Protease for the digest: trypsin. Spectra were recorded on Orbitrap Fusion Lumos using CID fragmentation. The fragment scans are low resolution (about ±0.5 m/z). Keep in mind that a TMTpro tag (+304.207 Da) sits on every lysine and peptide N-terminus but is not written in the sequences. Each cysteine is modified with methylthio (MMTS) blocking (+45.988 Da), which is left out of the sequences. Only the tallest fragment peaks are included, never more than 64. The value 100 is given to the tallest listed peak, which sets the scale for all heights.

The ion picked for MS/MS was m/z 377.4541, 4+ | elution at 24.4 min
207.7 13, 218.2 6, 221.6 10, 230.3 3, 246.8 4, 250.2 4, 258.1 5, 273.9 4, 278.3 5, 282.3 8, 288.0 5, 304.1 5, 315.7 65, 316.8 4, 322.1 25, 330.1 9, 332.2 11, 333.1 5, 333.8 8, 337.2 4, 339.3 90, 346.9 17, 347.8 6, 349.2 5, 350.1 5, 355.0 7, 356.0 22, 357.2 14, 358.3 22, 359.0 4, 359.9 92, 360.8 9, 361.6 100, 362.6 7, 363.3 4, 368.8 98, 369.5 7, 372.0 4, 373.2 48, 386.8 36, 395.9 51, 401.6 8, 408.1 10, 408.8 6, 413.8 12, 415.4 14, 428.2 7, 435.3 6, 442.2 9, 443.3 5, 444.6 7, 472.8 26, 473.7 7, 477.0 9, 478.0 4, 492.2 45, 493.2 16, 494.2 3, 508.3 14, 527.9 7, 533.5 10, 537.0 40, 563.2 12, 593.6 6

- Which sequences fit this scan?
  HLHHDAGIM[Oxidation]R
Confidence in the match: near certain

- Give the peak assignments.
  221.6  b1²⁺
282.3  y5²⁺
315.7  b5³⁺
322.1  y2
339.3  b6³⁺ or y6²⁺
346.9  b3²⁺
356.0  y9³⁺
373.2  precursor-H2O⁴⁺
395.9  b8³⁺
408.1  y7²⁺
415.4  b4²⁺
435.3  y3
442.2  b1
472.8  b5²⁺
477.0  y8²⁺
492.2  y4
493.2  y4+i
508.3  b6²⁺
533.5  y9²⁺
537.0  b7²⁺
563.2  y5

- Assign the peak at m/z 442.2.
  m/z 442.2 is due to b1, that is, the first residue (H), charge 1+.

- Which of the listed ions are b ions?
  b1, b3, b4, b5, b6, b7 and b8.